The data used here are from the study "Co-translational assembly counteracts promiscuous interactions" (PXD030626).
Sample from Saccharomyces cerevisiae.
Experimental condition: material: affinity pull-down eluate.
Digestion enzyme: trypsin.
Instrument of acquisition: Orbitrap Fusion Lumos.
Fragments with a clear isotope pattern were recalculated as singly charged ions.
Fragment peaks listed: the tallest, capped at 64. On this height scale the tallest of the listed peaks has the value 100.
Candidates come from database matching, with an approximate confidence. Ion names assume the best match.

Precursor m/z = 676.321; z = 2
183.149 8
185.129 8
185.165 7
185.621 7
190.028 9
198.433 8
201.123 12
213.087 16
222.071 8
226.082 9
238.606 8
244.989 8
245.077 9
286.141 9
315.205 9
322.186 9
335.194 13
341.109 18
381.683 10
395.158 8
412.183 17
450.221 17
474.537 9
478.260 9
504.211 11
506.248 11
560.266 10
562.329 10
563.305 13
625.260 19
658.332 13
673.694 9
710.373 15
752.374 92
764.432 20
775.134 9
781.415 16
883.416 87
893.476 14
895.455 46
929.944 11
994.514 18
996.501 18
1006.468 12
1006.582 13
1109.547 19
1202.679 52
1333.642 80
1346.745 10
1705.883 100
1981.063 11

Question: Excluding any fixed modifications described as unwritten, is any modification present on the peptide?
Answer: None.

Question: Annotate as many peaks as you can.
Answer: 335.194 is y3 +STK, 450.221 is y4 +D, 563.305 is y5 +I, 710.373 is y6 +F, 781.415 is y7 +A, 895.455 is y8 +N, 994.514 is y9 +V, 1109.547 is y10 +D, 226.082 is b2-NH3, 341.109 is b3-NH3, 625.260 is b6-NH3

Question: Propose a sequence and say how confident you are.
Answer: QNDVNAFIDSTK
Match confidence: fairly high